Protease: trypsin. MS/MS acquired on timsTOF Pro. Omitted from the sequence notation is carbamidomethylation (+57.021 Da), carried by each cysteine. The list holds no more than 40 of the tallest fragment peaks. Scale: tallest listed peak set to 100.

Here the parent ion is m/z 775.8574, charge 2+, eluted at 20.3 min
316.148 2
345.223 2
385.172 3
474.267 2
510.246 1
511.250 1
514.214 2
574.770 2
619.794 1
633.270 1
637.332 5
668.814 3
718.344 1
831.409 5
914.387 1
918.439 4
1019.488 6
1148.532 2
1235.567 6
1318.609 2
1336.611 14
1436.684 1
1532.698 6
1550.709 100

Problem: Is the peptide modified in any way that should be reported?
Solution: Modifications to report: none.

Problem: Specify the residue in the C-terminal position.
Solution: Arginine (R).

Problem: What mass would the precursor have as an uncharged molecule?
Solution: The m/z less the proton mass (1.00728), all multiplied by 2, is 1549.700 Da.

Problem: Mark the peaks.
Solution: 345.223 y3, 474.267 y4, 637.332 y5, 831.409 y7, 918.439 y8, 1019.488 y9, 510.246 y9 2+, 1148.532 y10, 574.770 y10 2+, 1235.567 y11, 1336.611 y12, 668.814 y12 2+, 718.344 y13 2+, 316.148 b3, 633.270 b6, 914.387 b9, 1318.609 y12-H2O, 385.172 b4-H2O, 514.214 b5-H2O, 1550.709 parent

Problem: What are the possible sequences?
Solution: DVTSETSGHYEAVR (99%)

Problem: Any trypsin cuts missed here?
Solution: Zero missed sites.

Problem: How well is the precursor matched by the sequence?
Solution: The error is -0.4 ppm, given a calculated m/z of 775.8577.

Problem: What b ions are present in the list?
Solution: b3, b6 and b9.